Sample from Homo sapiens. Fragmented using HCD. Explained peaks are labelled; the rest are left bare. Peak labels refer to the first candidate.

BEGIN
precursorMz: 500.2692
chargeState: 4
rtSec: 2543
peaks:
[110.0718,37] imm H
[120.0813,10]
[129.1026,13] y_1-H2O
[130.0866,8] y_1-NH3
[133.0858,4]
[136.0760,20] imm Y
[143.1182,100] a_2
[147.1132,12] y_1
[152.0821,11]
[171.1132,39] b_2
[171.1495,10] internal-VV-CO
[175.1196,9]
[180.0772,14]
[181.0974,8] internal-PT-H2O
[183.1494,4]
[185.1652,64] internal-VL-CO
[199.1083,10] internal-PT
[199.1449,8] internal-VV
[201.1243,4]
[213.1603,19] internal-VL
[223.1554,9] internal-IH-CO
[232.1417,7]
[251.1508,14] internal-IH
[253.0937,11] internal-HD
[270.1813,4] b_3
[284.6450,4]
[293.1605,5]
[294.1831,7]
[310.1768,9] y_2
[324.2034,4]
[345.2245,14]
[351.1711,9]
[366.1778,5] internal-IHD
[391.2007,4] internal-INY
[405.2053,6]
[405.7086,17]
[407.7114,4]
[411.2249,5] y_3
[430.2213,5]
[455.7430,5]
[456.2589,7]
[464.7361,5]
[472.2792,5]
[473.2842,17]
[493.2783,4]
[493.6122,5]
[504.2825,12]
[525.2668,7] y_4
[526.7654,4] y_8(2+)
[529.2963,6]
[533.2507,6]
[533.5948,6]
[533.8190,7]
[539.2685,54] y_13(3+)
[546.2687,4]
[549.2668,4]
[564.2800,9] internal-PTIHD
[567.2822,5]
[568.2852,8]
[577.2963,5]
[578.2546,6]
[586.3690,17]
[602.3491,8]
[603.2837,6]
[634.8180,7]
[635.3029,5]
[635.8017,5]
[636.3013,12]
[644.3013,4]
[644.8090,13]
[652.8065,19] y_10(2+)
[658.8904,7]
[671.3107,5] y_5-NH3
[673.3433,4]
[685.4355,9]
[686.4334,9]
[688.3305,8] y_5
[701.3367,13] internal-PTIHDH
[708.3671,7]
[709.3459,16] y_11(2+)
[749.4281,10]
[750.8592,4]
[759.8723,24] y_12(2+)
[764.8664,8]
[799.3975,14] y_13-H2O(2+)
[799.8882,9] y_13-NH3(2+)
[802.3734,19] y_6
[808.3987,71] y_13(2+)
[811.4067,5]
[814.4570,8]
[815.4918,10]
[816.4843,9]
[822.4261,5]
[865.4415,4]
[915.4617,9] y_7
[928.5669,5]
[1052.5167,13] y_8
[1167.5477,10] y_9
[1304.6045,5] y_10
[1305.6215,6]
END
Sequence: AVVLPTIHDHINYNTYK
ID confidence: 99%
Explained intensity: 62% | Bonds covered: 15 of 16 | Taxon: Homo sapiens | Precursor neutral mass: 1997.048 Da